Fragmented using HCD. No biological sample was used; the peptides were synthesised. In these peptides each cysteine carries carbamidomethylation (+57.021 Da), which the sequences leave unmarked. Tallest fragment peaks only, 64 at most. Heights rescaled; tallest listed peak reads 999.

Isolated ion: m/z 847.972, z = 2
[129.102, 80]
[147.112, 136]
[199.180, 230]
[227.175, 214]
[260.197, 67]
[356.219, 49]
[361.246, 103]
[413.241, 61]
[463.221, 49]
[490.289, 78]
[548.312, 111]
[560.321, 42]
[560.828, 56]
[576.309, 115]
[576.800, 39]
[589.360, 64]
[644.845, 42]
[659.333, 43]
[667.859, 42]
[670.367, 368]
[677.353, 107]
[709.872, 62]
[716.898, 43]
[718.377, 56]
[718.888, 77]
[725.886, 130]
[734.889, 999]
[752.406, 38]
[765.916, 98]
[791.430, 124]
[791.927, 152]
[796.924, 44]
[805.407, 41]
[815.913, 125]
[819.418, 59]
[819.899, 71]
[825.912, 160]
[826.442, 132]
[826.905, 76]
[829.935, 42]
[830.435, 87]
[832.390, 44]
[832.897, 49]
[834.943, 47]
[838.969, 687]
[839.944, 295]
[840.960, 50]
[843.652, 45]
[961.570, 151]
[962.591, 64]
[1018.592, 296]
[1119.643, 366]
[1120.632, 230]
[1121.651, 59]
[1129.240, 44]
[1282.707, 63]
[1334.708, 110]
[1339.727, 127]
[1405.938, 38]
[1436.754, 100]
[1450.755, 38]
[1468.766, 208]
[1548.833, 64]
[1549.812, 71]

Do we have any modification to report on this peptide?
No reportable modification.

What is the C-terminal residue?
Lysine, K.

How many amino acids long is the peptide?
Peptide length = 15 residues.

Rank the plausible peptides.
LIEGYTGPFKVETLK (secure)

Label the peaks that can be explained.
129.102 is y_1-H2O, 147.112 is y_1, 199.180 is a_2, 227.175 is b_2, 260.197 is y_2, 356.219 is b_3, 361.246 is y_3, 413.241 is b_4, 463.221 is int. IEGY, 490.289 is y_4, 548.312 is a_5, 560.321 is y_10^2+, 560.828 is y_10^2+ isotope, 576.309 is b_5, 589.360 is y_5, 659.333 is b_6-H2O, 667.859 is b_12^2+, 670.367 is y_12^2+, 677.353 is b_6, 709.872 is b_13-NH3^2+, 718.377 is b_13^2+, 725.886 is y_13-H2O^2+, 734.889 is y_13^2+, 765.916 is b_14-H2O^2+, 791.430 is y_14^2+, 791.927 is y_14^2+ isotope, 838.969 is precursor-H2O^2+, 961.570 is y_8, 1018.592 is y_9, 1119.643 is y_10, 1282.707 is y_11, 1334.708 is b_12, 1339.727 is y_12, 1450.755 is y_13-H2O, 1468.766 is y_13, 1548.833 is b_14